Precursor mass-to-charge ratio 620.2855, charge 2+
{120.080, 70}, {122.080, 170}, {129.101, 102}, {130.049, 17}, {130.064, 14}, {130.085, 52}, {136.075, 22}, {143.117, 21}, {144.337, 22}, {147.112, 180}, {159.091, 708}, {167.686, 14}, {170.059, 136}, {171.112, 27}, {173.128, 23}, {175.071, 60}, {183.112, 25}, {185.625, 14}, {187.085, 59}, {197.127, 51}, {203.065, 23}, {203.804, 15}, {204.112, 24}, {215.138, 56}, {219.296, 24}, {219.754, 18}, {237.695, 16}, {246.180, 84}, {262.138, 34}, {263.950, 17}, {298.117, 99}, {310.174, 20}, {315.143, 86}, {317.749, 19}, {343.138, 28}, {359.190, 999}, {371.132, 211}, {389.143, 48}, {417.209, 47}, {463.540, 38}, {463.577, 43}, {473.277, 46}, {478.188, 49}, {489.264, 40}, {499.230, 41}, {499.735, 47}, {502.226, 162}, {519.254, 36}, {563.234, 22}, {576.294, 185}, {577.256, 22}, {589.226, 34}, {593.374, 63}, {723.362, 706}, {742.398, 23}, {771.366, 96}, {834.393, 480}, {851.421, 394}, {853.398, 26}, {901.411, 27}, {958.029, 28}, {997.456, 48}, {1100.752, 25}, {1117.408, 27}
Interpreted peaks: y1 +K (147.112); y2 +V (246.180); y4 +NE (489.264); y5 +S (576.294); y6 +F (723.362); y7 +Q (851.421); y8^2 +W (519.254); b2 +DS (203.065); b3 +W (389.143); y1-H2O (129.101); y1-NH3 (130.085); y7-NH3 (834.393); y7-H2O^2 (417.209); b3-H2O (371.132); a2 (175.071); internal WQ (315.143); internal FSNE (478.188); imm(F) (120.080); imm(W) (159.091)
Top candidate: DSWQFSNEVK, 99%
Modifications: none; Chemical formula: C55H78N14O19; Calculated monoisotopic mass: 1238.5568 Da; Precursor mass error: -0.3 ppm; Explained intensity: 56%; Bonds covered: 7 of 9; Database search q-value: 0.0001; Order not shown by the fragments: D1-S2, N7-E8

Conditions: Organism(s): Arabidopsis thaliana. The sample: strain: Col-0; extract: anti-YFP co-immunoprecipitate. Proteins were proteolysed with trypsin. Measured on Q Exactive. Multiply charged fragments may be listed at their singly charged m/z, since the data were charge-deconvoluted.